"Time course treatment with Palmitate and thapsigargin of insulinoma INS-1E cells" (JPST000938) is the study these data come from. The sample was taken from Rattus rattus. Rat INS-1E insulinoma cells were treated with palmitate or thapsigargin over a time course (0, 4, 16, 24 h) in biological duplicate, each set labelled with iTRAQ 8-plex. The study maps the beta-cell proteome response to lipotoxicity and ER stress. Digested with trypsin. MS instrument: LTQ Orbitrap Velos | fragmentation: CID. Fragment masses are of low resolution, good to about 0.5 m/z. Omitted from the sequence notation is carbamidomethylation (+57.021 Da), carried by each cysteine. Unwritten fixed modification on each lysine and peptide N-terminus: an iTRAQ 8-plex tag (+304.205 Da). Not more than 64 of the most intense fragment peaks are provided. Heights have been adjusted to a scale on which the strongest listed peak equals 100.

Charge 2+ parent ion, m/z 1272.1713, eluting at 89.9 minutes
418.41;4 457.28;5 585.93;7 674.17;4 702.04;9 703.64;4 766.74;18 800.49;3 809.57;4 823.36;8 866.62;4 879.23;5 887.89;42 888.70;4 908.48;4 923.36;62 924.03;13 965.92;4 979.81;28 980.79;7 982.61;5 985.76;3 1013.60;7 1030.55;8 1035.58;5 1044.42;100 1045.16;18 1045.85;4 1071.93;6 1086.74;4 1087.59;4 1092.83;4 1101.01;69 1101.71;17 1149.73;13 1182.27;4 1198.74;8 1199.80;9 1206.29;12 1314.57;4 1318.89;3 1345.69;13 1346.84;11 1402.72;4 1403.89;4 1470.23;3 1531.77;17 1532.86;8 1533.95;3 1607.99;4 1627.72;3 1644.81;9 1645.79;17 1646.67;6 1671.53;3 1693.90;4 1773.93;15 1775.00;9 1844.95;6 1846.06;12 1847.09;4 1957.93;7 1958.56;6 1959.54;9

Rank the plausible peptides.
IREYFGQFGEIEAIELPID
Est. probability: 99%

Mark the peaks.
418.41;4[b1] 457.28;5[y4] 585.93;7[n/a] 674.17;4[n/a] 702.04;9[b9^2+] 703.64;4[n/a] 766.74;18[n/a] 800.49;3[n/a] 809.57;4[n/a] 823.36;8[n/a] 866.62;4[b4] 879.23;5[n/a] 887.89;42[b12^2+] 888.70;4[n/a] 908.48;4[n/a] 923.36;62[b13^2+] 924.03;13[n/a] 965.92;4[n/a] 979.81;28[b14^2+] 980.79;7[n/a] 982.61;5[n/a] 985.76;3[n/a] 1013.60;7[b5] 1030.55;8[n/a] 1035.58;5[n/a] 1044.42;100[b15^2+] 1045.16;18[n/a] 1045.85;4[n/a] 1071.93;6[n/a] 1086.74;4[n/a] 1087.59;4[n/a] 1092.83;4[n/a] 1101.01;69[b16^2+] 1101.71;17[n/a] 1149.73;13[n/a] 1182.27;4[n/a] 1198.74;8[n/a] 1199.80;9[n/a] 1206.29;12[n/a] 1314.57;4[n/a] 1318.89;3[n/a] 1345.69;13[y12 or b8] 1346.84;11[n/a] 1402.72;4[b9] 1403.89;4[b9 isotope] 1470.23;3[n/a] 1531.77;17[b10] 1532.86;8[b10 isotope] 1533.95;3[n/a] 1607.99;4[n/a] 1627.72;3[n/a] 1644.81;9[b11] 1645.79;17[n/a] 1646.67;6[n/a] 1671.53;3[n/a] 1693.90;4[n/a] 1773.93;15[b12] 1775.00;9[b12 isotope] 1844.95;6[b13] 1846.06;12[n/a] 1847.09;4[n/a] 1957.93;7[b14] 1958.56;6[n/a] 1959.54;9[n/a]

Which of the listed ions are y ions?
y4.

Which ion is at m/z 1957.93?
The ion at m/z 1957.93 is b14, corresponding to the first 14 residues (IREYFGQFGEIEAI), charge 1+.